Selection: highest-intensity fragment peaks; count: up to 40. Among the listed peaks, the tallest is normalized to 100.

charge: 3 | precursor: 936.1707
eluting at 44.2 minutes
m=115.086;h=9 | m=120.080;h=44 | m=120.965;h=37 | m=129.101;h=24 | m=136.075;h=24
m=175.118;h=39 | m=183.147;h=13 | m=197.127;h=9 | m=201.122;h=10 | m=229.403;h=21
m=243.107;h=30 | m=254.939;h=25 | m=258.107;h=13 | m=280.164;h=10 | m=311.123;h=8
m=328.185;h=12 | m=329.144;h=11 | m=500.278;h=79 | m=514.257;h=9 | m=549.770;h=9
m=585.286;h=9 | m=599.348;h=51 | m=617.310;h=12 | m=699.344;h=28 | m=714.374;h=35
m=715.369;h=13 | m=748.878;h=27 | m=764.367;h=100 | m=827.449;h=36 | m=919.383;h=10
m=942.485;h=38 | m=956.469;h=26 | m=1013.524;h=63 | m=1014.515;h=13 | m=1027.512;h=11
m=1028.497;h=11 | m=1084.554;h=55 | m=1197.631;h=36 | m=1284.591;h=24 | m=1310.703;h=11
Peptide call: NQLTEQEIAAADLVIIAADIDVPLDR [99%]
PTMs: none; Monoisotopic mass: 2805.4760 Da; Cleavages seen: 14 of 25; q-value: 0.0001; Source protein: PTS system fructose-specific EIIB'BC component (fruA, Q9KM72); Residues: 169-194; Observed mass: 2805.490 Da
Interpreted peaks:
m=115.086;h=9 n/a | m=120.080;h=44 n/a | m=120.965;h=37 n/a | m=129.101;h=24 n/a | m=136.075;h=24 n/a
m=175.118;h=39 y1 | m=183.147;h=13 n/a | m=197.127;h=9 internal VP | m=201.122;h=10 n/a | m=229.403;h=21 n/a
m=243.107;h=30 b2 | m=254.939;h=25 n/a | m=258.107;h=13 internal EQ | m=280.164;h=10 n/a | m=311.123;h=8 n/a
m=328.185;h=12 internal DLV | m=329.144;h=11 internal AAAD | m=500.278;h=79 y4 | m=514.257;h=9 n/a | m=549.770;h=9 n/a
m=585.286;h=9 n/a | m=599.348;h=51 y5 | m=617.310;h=12 n/a | m=699.344;h=28 n/a | m=714.374;h=35 y6
m=715.369;h=13 n/a | m=748.878;h=27 n/a | m=764.367;h=100 n/a | m=827.449;h=36 y7 | m=919.383;h=10 n/a
m=942.485;h=38 y8 | m=956.469;h=26 b8 | m=1013.524;h=63 y9 | m=1014.515;h=13 n/a | m=1027.512;h=11 b9
m=1028.497;h=11 n/a | m=1084.554;h=55 y10 | m=1197.631;h=36 y11 | m=1284.591;h=24 b12 | m=1310.703;h=11 y12

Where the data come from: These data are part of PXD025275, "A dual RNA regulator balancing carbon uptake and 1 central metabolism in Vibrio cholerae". The sample was sourced from Vibrio cholerae O1 biovar El Tor str. N16961. Experimental condition: material: cell lysate immunoprecipitate; genotype: wild type with SPA-tagged vcdP over-expression plasmid; treatment: anti-FLAG pull-down; medium: LB; time: mid-log phase. Digestion of the proteins employed trypsin. Recorded with HCD fragmentation (instrument: Q Exactive Plus).